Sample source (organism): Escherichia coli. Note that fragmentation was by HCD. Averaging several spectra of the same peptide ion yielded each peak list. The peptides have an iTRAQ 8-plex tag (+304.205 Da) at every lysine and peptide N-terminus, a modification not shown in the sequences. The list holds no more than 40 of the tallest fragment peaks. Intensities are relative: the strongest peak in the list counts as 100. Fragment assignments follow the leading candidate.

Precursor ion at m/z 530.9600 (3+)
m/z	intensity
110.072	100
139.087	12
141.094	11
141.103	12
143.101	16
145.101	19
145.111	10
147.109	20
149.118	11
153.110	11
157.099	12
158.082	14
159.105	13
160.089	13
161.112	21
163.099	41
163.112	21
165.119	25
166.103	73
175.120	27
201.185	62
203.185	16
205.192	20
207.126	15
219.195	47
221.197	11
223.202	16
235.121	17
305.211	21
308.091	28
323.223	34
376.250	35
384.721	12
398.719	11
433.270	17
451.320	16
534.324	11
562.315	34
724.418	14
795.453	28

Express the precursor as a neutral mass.
It is 1589.858 Da, since (m/z − 1.00728) × 3 gives that value.

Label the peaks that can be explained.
[(110.07, "H immonium"), (175.12, "y1"), (305.21, "cleaved tag"), (376.25, "b1"), (398.72, "b5^2+"), (433.27, "b2"), (534.32, "a3"), (562.32, "b3"), (724.42, "y6"), (795.45, "y7")]

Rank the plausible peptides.
* AGEPHAEVHALR | almost certain, 99%

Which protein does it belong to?
Riboflavin biosynthesis protein RibD (ribD, P25539), residues 46 to 57.

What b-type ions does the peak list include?
b1, b2, b3 and b5.

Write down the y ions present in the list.
y1, y6 and y7.

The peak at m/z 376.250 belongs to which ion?
The ion b1 gives the peak at m/z 376.250; it corresponds to the first residue (A), charge 1+.